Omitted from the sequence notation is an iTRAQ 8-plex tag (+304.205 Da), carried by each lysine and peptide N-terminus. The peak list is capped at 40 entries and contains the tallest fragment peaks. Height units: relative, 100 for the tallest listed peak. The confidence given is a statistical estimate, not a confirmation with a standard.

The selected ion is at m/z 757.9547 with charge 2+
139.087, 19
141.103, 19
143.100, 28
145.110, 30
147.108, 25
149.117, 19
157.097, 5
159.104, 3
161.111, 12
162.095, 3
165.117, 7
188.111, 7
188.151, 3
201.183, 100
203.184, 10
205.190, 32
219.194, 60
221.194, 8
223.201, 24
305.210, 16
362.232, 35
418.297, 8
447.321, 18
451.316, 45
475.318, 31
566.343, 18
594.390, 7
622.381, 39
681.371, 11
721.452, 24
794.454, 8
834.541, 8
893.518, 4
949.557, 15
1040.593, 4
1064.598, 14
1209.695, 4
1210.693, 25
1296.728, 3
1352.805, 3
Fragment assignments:
451.316 y1 +K
566.343 y2 +D
681.371 y3 +D
794.454 y4 +I
893.518 y5 +V
1040.593 y6 +F
362.232 b1 +G
475.318 b2 +L
622.381 b3 +F
721.452 b4 +V
834.541 b5 +I
949.557 b6 +D
1064.598 b7 +D
447.321 a2
594.390 a3
305.210 whole tag
Shortlist:
* GLFVIDDK | high, 99%
Calculated mass: 1513.8966 Da; Share of listed intensity explained: 39%; Cleavages seen: 7 of 7; Source protein: Peroxiredoxin-1 (A0A3Q1GHX9); Protein positions: 128-135; Neutral mass: 1513.895 Da; Order not shown by the fragments: none

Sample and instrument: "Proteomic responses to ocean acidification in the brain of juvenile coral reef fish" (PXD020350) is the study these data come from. organism=Acanthochromis polyacanthus. The sample: material: whole brain; time: juvenile, 5 weeks old; extract: protein, tryptic peptides, SCX fractionated; mixed channels: control and elevated CO2 (short-term, long-term, inter-generational) for sensitive and tolerant parental phenotypes. Enzyme: trypsin. Recorded on Q Exactive HF.